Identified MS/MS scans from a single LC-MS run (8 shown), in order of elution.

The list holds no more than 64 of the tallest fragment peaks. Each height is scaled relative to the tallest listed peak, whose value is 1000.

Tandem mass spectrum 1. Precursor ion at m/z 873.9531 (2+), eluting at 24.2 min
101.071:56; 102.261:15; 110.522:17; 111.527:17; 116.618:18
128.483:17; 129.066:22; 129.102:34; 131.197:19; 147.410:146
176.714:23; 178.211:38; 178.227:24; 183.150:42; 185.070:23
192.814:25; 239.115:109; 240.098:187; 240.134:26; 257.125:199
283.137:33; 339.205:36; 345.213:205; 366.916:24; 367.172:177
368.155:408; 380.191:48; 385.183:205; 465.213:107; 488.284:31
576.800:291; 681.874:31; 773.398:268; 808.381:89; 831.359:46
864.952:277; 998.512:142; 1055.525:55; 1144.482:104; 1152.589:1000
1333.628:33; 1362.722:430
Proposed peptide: QQQPLPGPGAPTTEPTK
Probability correct: 0.90
Close rivals: -
Theoretical neutral mass: 1745.8948 Da | Intensity explained: 85% | Bond coverage: 7 of 16
Explained peaks:
101.071:56 (a_1); 102.261:15 (?); 110.522:17 (?); 111.527:17 (?); 116.618:18 (?)
128.483:17 (?); 129.066:22 (internal GA); 129.102:34 (y_1-H2O); 131.197:19 (?); 147.410:146 (?)
176.714:23 (?); 178.211:38 (?); 178.227:24 (?); 183.150:42 (?); 185.070:23 (?)
192.814:25 (?); 239.115:109 (b_2-H2O); 240.098:187 (b_2-NH3); 240.134:26 (?); 257.125:199 (b_2)
283.137:33 (internal GPGA); 339.205:36 (internal QPL); 345.213:205 (y_3); 366.916:24 (?); 367.172:177 (b_3-H2O)
368.155:408 (b_3-NH3); 380.191:48 (internal PGPGA); 385.183:205 (b_3); 465.213:107 (b_4-NH3); 488.284:31 (?)
576.800:291 (y_12^2+); 681.874:31 (y_14^2+); 773.398:268 (y_7); 808.381:89 (?); 831.359:46 (?)
864.952:277 (precursor-H2O^2+); 998.512:142 (y_10); 1055.525:55 (y_11); 1144.482:104 (?); 1152.589:1000 (y_12)
1333.628:33 (?); 1362.722:430 (y_14)

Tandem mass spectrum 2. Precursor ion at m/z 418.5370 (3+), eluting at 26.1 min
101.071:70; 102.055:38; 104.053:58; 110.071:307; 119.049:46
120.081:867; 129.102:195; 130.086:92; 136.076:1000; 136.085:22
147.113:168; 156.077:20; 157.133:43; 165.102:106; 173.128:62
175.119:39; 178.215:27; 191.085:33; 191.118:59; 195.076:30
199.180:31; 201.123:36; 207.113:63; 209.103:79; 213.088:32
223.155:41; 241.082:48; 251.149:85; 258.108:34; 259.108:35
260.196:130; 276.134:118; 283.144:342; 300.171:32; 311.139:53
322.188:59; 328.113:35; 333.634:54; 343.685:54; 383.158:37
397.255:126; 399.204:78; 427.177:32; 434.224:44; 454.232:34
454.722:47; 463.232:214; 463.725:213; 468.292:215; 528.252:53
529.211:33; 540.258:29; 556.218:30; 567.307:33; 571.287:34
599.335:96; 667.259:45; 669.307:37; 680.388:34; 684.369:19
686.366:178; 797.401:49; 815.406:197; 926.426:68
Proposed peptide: YFQESMAHLK
Probability correct: 0.99
Close rivals: -
Theoretical neutral mass: 1252.5910 Da | Intensity explained: 79% | Bond coverage: 8 of 9
Explained peaks:
101.071:70 (Q immonium); 102.055:38 (E immonium); 104.053:58 (M immonium); 110.071:307 (H immonium); 119.049:46 (?)
120.081:867 (F immonium); 129.102:195 (y_1-H2O); 130.086:92 (y_1-NH3); 136.076:1000 (Y immonium); 136.085:22 (?)
147.113:168 (y_1); 156.077:20 (?); 157.133:43 (?); 165.102:106 (?); 173.128:62 (?)
175.119:39 (?); 178.215:27 (?); 191.085:33 (?); 191.118:59 (?); 195.076:30 (?)
199.180:31 (?); 201.123:36 (?); 207.113:63 (?); 209.103:79 (internal AH); 213.088:32 (?)
223.155:41 (internal HL-CO); 241.082:48 (?); 251.149:85 (internal HL); 258.108:34 (internal QE); 259.108:35 (?)
260.196:130 (y_2); 276.134:118 (internal FQ); 283.144:342 (a_2); 300.171:32 (y_5^2+); 311.139:53 (b_2)
322.188:59 (internal AHL); 328.113:35 (?); 333.634:54 (?); 343.685:54 (y_6^2+); 383.158:37 (?)
397.255:126 (y_3); 399.204:78 (y_7-H2O^2+); 427.177:32 (internal SMAH); 434.224:44 (?); 454.232:34 (?)
454.722:47 (?); 463.232:214 (y_8-H2O^2+); 463.725:213 (y_8-NH3^2+); 468.292:215 (y_4); 528.252:53 (?)
529.211:33 (?); 540.258:29 (?); 556.218:30 (?); 567.307:33 (?); 571.287:34 (?)
599.335:96 (y_5); 667.259:45 (?); 669.307:37 (?); 680.388:34 (?); 684.369:19 (?)
686.366:178 (y_6); 797.401:49 (y_7-H2O); 815.406:197 (y_7); 926.426:68 (?)

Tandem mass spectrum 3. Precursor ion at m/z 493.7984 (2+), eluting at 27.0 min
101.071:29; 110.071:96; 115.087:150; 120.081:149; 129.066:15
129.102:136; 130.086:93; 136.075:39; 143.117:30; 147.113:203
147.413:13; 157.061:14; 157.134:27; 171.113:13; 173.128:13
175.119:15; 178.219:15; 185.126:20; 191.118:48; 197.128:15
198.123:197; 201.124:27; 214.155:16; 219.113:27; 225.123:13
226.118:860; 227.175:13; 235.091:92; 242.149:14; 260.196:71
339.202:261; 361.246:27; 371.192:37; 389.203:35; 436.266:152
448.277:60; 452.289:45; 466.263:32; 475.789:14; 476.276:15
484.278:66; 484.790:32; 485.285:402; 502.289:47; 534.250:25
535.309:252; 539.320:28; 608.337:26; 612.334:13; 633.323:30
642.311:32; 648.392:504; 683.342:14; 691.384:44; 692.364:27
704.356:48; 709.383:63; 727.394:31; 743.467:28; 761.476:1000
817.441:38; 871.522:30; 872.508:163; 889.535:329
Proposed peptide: PQIISSTIK
Probability correct: 0.99
Close rivals: -
Theoretical neutral mass: 985.5808 Da | Intensity explained: 80% | Bond coverage: 8 of 8
Explained peaks:
101.071:29 (Q immonium); 110.071:96 (?); 115.087:150 (?); 120.081:149 (?); 129.066:15 (?)
129.102:136 (y_1-H2O); 130.086:93 (y_1-NH3); 136.075:39 (?); 143.117:30 (?); 147.113:203 (y_1)
147.413:13 (?); 157.061:14 (?); 157.134:27 (?); 171.113:13 (?); 173.128:13 (internal IS-CO)
175.119:15 (?); 178.219:15 (?); 185.126:20 (?); 191.118:48 (?); 197.128:15 (?)
198.123:197 (a_2); 201.124:27 (internal IS); 214.155:16 (internal QI-CO); 219.113:27 (?); 225.123:13 (?)
226.118:860 (b_2); 227.175:13 (internal II); 235.091:92 (?); 242.149:14 (internal QI); 260.196:71 (y_2)
339.202:261 (b_3); 361.246:27 (y_3); 371.192:37 (?); 389.203:35 (internal ISST); 436.266:152 (y_8-H2O^2+)
448.277:60 (y_4); 452.289:45 (b_4); 466.263:32 (?); 475.789:14 (?); 476.276:15 (?)
484.278:66 (?); 484.790:32 (precursor-H2O^2+); 485.285:402 (precursor-NH3^2+); 502.289:47 (?); 534.250:25 (?)
535.309:252 (y_5); 539.320:28 (b_5); 608.337:26 (b_6-H2O); 612.334:13 (?); 633.323:30 (?)
642.311:32 (?); 648.392:504 (y_6); 683.342:14 (?); 691.384:44 (?); 692.364:27 (?)
704.356:48 (?); 709.383:63 (b_7-H2O); 727.394:31 (b_7); 743.467:28 (y_7-H2O); 761.476:1000 (y_7)
817.441:38 (?); 871.522:30 (y_8-H2O); 872.508:163 (y_8-NH3); 889.535:329 (y_8)

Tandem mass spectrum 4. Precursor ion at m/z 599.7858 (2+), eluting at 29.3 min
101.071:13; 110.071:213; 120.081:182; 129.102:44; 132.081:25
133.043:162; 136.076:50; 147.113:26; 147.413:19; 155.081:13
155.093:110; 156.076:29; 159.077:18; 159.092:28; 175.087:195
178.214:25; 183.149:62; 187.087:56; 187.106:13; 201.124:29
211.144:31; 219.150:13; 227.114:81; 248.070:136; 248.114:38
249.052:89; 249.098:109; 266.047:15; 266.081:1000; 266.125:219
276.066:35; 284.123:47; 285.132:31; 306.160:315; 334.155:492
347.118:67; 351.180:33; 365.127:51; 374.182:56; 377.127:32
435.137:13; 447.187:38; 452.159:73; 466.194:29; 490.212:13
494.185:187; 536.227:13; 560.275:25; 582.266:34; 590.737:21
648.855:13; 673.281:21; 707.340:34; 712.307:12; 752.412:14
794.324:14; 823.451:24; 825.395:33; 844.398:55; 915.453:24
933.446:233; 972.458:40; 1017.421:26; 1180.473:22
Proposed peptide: HQPGEYIFHA
Probability correct: 0.85
Close rivals: -
Theoretical neutral mass: 1197.5567 Da | Intensity explained: 27% | Bond coverage: 4 of 9
Explained peaks:
101.071:13 (Q immonium); 110.071:213 (H immonium); 120.081:182 (F immonium); 129.102:44 (?); 132.081:25 (?)
133.043:162 (?); 136.076:50 (Y immonium); 147.113:26 (?); 147.413:19 (?); 155.081:13 (?)
155.093:110 (?); 156.076:29 (?); 159.077:18 (?); 159.092:28 (?); 175.087:195 (?)
178.214:25 (?); 183.149:62 (?); 187.087:56 (?); 187.106:13 (?); 201.124:29 (?)
211.144:31 (?); 219.150:13 (?); 227.114:81 (y_2); 248.070:136 (?); 248.114:38 (b_2-H2O)
249.052:89 (?); 249.098:109 (b_2-NH3); 266.047:15 (?); 266.081:1000 (?); 266.125:219 (b_2)
276.066:35 (?); 284.123:47 (internal PGE); 285.132:31 (?); 306.160:315 (?); 334.155:492 (?)
347.118:67 (?); 351.180:33 (?); 365.127:51 (?); 374.182:56 (y_3); 377.127:32 (?)
435.137:13 (?); 447.187:38 (internal PGEY); 452.159:73 (?); 466.194:29 (?); 490.212:13 (?)
494.185:187 (?); 536.227:13 (?); 560.275:25 (internal PGEYI); 582.266:34 (?); 590.737:21 (?)
648.855:13 (?); 673.281:21 (?); 707.340:34 (internal PGEYIF); 712.307:12 (b_6); 752.412:14 (?)
794.324:14 (?); 823.451:24 (?); 825.395:33 (b_7); 844.398:55 (?); 915.453:24 (?)
933.446:233 (y_8); 972.458:40 (b_8); 1017.421:26 (?); 1180.473:22 (?)

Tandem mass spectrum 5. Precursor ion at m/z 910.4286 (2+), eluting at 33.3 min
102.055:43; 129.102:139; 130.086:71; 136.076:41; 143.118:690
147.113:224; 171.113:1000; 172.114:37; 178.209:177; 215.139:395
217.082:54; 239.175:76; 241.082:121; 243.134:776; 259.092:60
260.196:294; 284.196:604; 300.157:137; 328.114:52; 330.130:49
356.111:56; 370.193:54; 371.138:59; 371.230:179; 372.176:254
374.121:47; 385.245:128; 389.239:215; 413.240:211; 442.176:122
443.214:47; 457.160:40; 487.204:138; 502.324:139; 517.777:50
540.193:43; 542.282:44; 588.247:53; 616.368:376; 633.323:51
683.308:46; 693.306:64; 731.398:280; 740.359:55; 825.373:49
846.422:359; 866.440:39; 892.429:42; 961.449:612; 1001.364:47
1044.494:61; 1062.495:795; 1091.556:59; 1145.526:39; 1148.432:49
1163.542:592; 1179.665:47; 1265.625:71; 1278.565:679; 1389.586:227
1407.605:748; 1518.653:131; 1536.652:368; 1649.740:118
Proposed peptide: AVLEEDTTDDDNLELK
Probability correct: 0.99
Close rivals: -
Theoretical neutral mass: 1818.8371 Da | Intensity explained: 86% | Bond coverage: 14 of 15
Explained peaks:
102.055:43 (E immonium); 129.102:139 (y_1-H2O); 130.086:71 (y_1-NH3); 136.076:41 (?); 143.118:690 (a_2)
147.113:224 (y_1); 171.113:1000 (b_2); 172.114:37 (b_2 13C); 178.209:177 (?); 215.139:395 (internal LE-CO)
217.082:54 (internal DT); 239.175:76 (?); 241.082:121 (internal EE-H2O); 243.134:776 (internal LE); 259.092:60 (internal EE)
260.196:294 (y_2); 284.196:604 (b_3); 300.157:137 (?); 328.114:52 (?); 330.130:49 (?)
356.111:56 (internal EED-H2O); 370.193:54 (?); 371.138:59 (?); 371.230:179 (y_3-H2O); 372.176:254 (internal LEE)
374.121:47 (internal EED); 385.245:128 (a_4); 389.239:215 (y_3); 413.240:211 (b_4); 442.176:122 (?)
443.214:47 (?); 457.160:40 (?); 487.204:138 (internal LEED); 502.324:139 (y_4); 517.777:50 (?)
540.193:43 (?); 542.282:44 (b_5); 588.247:53 (?); 616.368:376 (y_5); 633.323:51 (?)
683.308:46 (?); 693.306:64 (?); 731.398:280 (y_6); 740.359:55 (?); 825.373:49 (y_14^2+)
846.422:359 (y_7); 866.440:39 (?); 892.429:42 (?); 961.449:612 (y_8); 1001.364:47 (?)
1044.494:61 (y_9-H2O); 1062.495:795 (y_9); 1091.556:59 (?); 1145.526:39 (y_10-H2O); 1148.432:49 (?)
1163.542:592 (y_10); 1179.665:47 (?); 1265.625:71 (?); 1278.565:679 (y_11); 1389.586:227 (?)
1407.605:748 (y_12); 1518.653:131 (y_13-H2O); 1536.652:368 (y_13); 1649.740:118 (y_14)

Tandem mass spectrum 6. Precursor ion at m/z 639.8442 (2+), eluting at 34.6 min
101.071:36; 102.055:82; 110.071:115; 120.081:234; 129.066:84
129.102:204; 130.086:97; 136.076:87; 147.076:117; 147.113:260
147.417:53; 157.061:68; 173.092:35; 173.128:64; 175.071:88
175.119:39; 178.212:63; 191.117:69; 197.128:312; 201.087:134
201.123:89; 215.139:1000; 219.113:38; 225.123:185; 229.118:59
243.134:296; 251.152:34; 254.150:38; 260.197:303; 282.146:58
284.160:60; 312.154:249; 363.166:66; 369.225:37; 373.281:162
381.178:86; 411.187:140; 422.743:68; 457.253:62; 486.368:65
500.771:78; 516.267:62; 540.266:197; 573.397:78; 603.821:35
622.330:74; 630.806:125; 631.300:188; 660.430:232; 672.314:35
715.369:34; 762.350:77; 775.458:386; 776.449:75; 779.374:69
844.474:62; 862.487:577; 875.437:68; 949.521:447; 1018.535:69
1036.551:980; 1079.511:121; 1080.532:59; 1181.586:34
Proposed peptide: ELSSSDSSLLLK
Probability correct: 0.99
Close rivals: -
Theoretical neutral mass: 1277.6715 Da | Intensity explained: 66% | Bond coverage: 10 of 11
Explained peaks:
101.071:36 (?); 102.055:82 (a_1); 110.071:115 (?); 120.081:234 (?); 129.066:84 (?)
129.102:204 (y_1-H2O); 130.086:97 (y_1-NH3); 136.076:87 (?); 147.076:117 (internal SS-CO); 147.113:260 (y_1)
147.417:53 (?); 157.061:68 (internal SS-H2O); 173.092:35 (?); 173.128:64 (internal LS-CO); 175.071:88 (internal SS)
175.119:39 (?); 178.212:63 (?); 191.117:69 (?); 197.128:312 (?); 201.087:134 (?)
201.123:89 (internal LS); 215.139:1000 (a_2); 219.113:38 (?); 225.123:185 (b_2-H2O); 229.118:59 (?)
243.134:296 (b_2); 251.152:34 (?); 254.150:38 (?); 260.197:303 (y_2); 282.146:58 (?)
284.160:60 (?); 312.154:249 (b_3-H2O); 363.166:66 (?); 369.225:37 (?); 373.281:162 (y_3)
381.178:86 (?); 411.187:140 (?); 422.743:68 (y_8-H2O^2+); 457.253:62 (?); 486.368:65 (y_4)
500.771:78 (?); 516.267:62 (?); 540.266:197 (?); 573.397:78 (y_5); 603.821:35 (?)
622.330:74 (?); 630.806:125 (?); 631.300:188 (?); 660.430:232 (y_6); 672.314:35 (?)
715.369:34 (?); 762.350:77 (?); 775.458:386 (y_7); 776.449:75 (y_7 13C); 779.374:69 (?)
844.474:62 (y_8-H2O); 862.487:577 (y_8); 875.437:68 (?); 949.521:447 (y_9); 1018.535:69 (y_10-H2O)
1036.551:980 (y_10); 1079.511:121 (?); 1080.532:59 (?); 1181.586:34 (?)

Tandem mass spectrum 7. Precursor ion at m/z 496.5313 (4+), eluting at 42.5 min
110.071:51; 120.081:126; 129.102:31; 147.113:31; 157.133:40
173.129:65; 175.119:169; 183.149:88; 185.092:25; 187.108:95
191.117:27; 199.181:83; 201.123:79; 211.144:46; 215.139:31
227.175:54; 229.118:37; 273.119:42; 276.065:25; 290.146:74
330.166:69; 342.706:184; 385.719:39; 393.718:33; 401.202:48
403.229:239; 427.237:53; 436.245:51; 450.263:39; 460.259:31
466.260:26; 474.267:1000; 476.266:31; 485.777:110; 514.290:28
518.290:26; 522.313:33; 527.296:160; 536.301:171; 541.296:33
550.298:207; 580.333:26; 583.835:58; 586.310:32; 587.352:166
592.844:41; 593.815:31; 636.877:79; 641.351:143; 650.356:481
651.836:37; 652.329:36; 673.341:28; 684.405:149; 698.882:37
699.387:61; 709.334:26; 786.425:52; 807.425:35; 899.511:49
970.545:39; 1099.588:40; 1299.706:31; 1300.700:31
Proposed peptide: SIPHTHLLATLDPLALDR
Probability correct: 0.99
Close rivals: -
Theoretical neutral mass: 1982.0949 Da | Intensity explained: 74% | Bond coverage: 12 of 17
Explained peaks:
110.071:51 (H immonium); 120.081:126 (?); 129.102:31 (?); 147.113:31 (?); 157.133:40 (?)
173.129:65 (a_2); 175.119:169 (y_1); 183.149:88 (internal IP-CO); 185.092:25 (?); 187.108:95 (?)
191.117:27 (?); 199.181:83 (internal LL-CO); 201.123:79 (b_2); 211.144:46 (internal IP); 215.139:31 (internal TL)
227.175:54 (internal LL); 229.118:37 (internal LD); 273.119:42 (y_2-NH3); 276.065:25 (?); 290.146:74 (y_2)
330.166:69 (internal TLD); 342.706:184 (y_6^2+); 385.719:39 (?); 393.718:33 (b_7^2+); 401.202:48 (internal ATLD)
403.229:239 (y_3); 427.237:53 (?); 436.245:51 (?); 450.263:39 (b_8^2+); 460.259:31 (?)
466.260:26 (b_13^3+); 474.267:1000 (y_4); 476.266:31 (?); 485.777:110 (b_9^2+); 514.290:28 (?)
518.290:26 (?); 522.313:33 (?); 527.296:160 (b_10-H2O^2+); 536.301:171 (?); 541.296:33 (?)
550.298:207 (?); 580.333:26 (?); 583.835:58 (b_11-H2O^2+); 586.310:32 (internal PHTHL); 587.352:166 (y_5)
592.844:41 (b_11^2+); 593.815:31 (?); 636.877:79 (?); 641.351:143 (b_12-H2O^2+); 650.356:481 (b_12^2+)
651.836:37 (?); 652.329:36 (?); 673.341:28 (b_6); 684.405:149 (y_6); 698.882:37 (b_13^2+)
699.387:61 (internal PHTHLL); 709.334:26 (?); 786.425:52 (b_7); 807.425:35 (?); 899.511:49 (b_8)
970.545:39 (b_9); 1099.588:40 (?); 1299.706:31 (b_12); 1300.700:31 (b_12 13C)

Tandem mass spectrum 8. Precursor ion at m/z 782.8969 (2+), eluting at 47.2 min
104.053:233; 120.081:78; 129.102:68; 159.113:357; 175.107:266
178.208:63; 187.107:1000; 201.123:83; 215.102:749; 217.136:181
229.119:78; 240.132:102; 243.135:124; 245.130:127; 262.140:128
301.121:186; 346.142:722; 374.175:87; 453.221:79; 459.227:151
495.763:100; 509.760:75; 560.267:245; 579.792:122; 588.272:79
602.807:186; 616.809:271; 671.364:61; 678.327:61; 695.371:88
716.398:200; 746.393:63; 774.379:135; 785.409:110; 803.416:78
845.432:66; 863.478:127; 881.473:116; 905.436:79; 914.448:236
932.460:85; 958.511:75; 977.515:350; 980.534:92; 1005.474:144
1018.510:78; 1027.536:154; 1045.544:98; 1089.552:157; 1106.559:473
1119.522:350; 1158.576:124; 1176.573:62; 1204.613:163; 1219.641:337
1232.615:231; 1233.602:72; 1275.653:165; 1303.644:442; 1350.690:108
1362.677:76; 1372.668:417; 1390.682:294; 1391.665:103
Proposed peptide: DVMLENFRNLASVG
Probability correct: 0.99
Close rivals: -
Theoretical neutral mass: 1563.7715 Da | Intensity explained: 72% | Bond coverage: 11 of 13
Explained peaks:
104.053:233 (M immonium); 120.081:78 (F immonium); 129.102:68 (?); 159.113:357 (?); 175.107:266 (y_2)
178.208:63 (?); 187.107:1000 (a_2); 201.123:83 (?); 215.102:749 (b_2); 217.136:181 (internal ML-CO)
229.119:78 (?); 240.132:102 (?); 243.135:124 (internal LE); 245.130:127 (internal ML); 262.140:128 (y_3)
301.121:186 (?); 346.142:722 (b_3); 374.175:87 (internal MLE); 453.221:79 (?); 459.227:151 (b_4)
495.763:100 (?); 509.760:75 (?); 560.267:245 (b_9^2+); 579.792:122 (?); 588.272:79 (b_5)
602.807:186 (?); 616.809:271 (b_10^2+); 671.364:61 (?); 678.327:61 (?); 695.371:88 (?)
716.398:200 (y_7); 746.393:63 (?); 774.379:135 (precursor-NH3^2+); 785.409:110 (?); 803.416:78 (?)
845.432:66 (?); 863.478:127 (y_8); 881.473:116 (?); 905.436:79 (?); 914.448:236 (?)
932.460:85 (?); 958.511:75 (?); 977.515:350 (y_9); 980.534:92 (?); 1005.474:144 (b_8)
1018.510:78 (?); 1027.536:154 (?); 1045.544:98 (?); 1089.552:157 (?); 1106.559:473 (y_10)
1119.522:350 (b_9); 1158.576:124 (?); 1176.573:62 (?); 1204.613:163 (a_10); 1219.641:337 (y_11)
1232.615:231 (b_10); 1233.602:72 (b_10 13C); 1275.653:165 (a_11); 1303.644:442 (b_11); 1350.690:108 (y_12)
1362.677:76 (a_12); 1372.668:417 (b_12-H2O); 1390.682:294 (b_12); 1391.665:103 (b_12 13C)

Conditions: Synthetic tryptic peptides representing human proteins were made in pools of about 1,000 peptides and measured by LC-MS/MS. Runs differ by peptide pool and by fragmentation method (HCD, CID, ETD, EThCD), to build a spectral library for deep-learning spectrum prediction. Experimental condition: run type: standard; material: synthetic tryptic peptide pool. Instrument used: Orbitrap Fusion ETD. Fragmentation used: HCD. Material: synthetic peptides.